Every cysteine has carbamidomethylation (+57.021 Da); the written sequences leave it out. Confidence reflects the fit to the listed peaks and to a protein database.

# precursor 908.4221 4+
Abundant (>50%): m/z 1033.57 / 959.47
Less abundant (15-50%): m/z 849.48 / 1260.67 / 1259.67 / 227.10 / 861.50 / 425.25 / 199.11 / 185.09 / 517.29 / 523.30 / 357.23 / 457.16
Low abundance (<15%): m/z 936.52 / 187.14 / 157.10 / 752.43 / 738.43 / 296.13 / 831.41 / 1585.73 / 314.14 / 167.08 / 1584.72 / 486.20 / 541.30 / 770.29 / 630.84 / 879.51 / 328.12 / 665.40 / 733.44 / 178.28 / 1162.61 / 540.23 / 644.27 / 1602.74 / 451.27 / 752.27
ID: unassigned
Precursor neutral mass: 3629.659 Da

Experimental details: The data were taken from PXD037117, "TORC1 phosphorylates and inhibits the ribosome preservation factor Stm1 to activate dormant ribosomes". Species listed for the study: Saccharomyces cerevisiae and Homo sapiens. Recorded for this sample: extract: phosphopeptides (Fe(III)-IMAC enrichment). Data acquired on Orbitrap Fusion Lumos.